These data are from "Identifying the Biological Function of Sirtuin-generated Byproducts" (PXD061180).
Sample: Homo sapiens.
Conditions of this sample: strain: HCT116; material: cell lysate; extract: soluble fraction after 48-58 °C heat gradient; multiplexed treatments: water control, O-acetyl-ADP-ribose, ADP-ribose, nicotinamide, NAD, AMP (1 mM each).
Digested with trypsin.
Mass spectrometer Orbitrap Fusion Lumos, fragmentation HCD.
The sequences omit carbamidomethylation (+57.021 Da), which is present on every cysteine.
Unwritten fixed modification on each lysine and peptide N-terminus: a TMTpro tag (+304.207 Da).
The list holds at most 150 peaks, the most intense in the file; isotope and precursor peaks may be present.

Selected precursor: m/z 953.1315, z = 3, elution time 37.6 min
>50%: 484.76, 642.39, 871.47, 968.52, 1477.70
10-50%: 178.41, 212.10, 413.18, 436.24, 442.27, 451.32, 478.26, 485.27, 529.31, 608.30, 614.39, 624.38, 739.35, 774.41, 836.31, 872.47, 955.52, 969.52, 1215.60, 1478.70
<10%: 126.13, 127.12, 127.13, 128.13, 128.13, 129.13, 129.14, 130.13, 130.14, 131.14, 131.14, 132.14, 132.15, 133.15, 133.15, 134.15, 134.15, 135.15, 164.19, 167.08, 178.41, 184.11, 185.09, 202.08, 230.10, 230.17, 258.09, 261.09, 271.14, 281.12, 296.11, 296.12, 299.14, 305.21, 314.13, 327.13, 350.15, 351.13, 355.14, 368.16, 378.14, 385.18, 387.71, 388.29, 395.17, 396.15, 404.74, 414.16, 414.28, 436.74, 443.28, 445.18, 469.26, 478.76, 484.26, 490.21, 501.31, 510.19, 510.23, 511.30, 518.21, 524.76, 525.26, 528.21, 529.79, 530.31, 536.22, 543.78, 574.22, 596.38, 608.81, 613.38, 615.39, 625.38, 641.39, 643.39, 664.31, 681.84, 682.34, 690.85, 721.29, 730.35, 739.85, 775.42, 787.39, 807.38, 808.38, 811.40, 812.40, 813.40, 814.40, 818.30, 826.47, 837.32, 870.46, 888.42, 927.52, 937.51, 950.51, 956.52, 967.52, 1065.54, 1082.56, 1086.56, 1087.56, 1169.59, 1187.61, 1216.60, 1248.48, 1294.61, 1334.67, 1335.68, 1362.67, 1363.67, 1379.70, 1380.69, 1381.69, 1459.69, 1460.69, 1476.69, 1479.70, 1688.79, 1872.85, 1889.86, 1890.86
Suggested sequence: HSIPSEMEFDPNSNPPCYK 0.99
Theoretical neutral mass: 2856.3708 Da; Precursor error: +0.7 ppm; Backbone bonds with an ion: 16 of 18; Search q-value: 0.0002
Ion assignments:
126.13 → tag reporter
127.12 → tag reporter
127.13 → tag reporter
128.13 → tag reporter
128.13 → tag reporter
129.13 → tag reporter
129.14 → tag reporter
130.13 → tag reporter
130.14 → tag reporter
131.14 → tag reporter
131.14 → tag reporter
132.14 → tag reporter
132.15 → tag reporter
133.15 → tag reporter
133.15 → tag reporter
134.15 → tag reporter
134.15 → tag reporter
135.15 → tag reporter
167.08 → internal PS-H2O
184.11 → internal PN-CO
185.09 → internal PS
202.08 → internal NS
212.10 → internal PN
230.10 → internal PC-CO
258.09 → internal PC
261.09 → internal EM
281.12 → internal PNS-H2O
296.12 → internal PSE-H2O
299.14 → internal PNS
305.21 → whole tag
314.13 → internal PSE
327.13 → internal DPN
355.14 → internal PPC
387.71 → y3²⁺
404.74 → b5-H2O²⁺
413.18 → internal PNSN
414.16 → internal DPNS
414.28 → a1
436.24 → y4²⁺
436.74 → y4²⁺ 13C
442.27 → b1
443.28 → b1 13C
445.18 → internal PSEM
451.32 → y1
469.26 → b6-H2O²⁺
478.26 → b6²⁺
478.76 → b6²⁺ 13C
484.76 → y5²⁺
485.27 → y5²⁺ 13C
501.31 → a2
510.23 → internal PNSNP
511.30 → b2-H2O
518.21 → internal PPCY
529.31 → b2
530.31 → b2 13C
543.78 → b7²⁺
574.22 → internal PSEME
608.30 → b8²⁺
608.81 → b8²⁺ 13C
614.39 → y2
615.39 → y2 13C
624.38 → b3-H2O
625.38 → b3-H2O 13C
642.39 → b3
643.39 → b3 13C
681.84 → b9²⁺
682.34 → y9-NH3²⁺
690.85 → y9²⁺
721.29 → internal PSEMEF
730.35 → b10-H2O²⁺
739.35 → b10²⁺
739.85 → b10²⁺ 13C
774.41 → y3
775.42 → y3 13C
826.47 → b5
871.47 → y4
872.47 → y4 13C
888.42 → b13²⁺
927.52 → a6
937.51 → b6-H2O
955.52 → b6
956.52 → b6 13C
968.52 → y5
969.52 → y5 13C
1065.54 → y6-NH3
1082.56 → y6
1086.56 → b7
1087.56 → b7 13C
1169.59 → y7
1187.61 → a8
1215.60 → b8
1216.60 → b8 13C
1334.67 → a9
1335.68 → a9 13C
1362.67 → b9
1363.67 → b9 13C
1380.69 → y9
1381.69 → y9 13C
1459.69 → b10-H2O
1460.69 → b10-H2O 13C
1477.70 → b10
1478.70 → b10 13C
1479.70 → b10 13C2
1688.79 → b12
1872.85 → b14-NH3
1889.86 → b14
1890.86 → b14 13C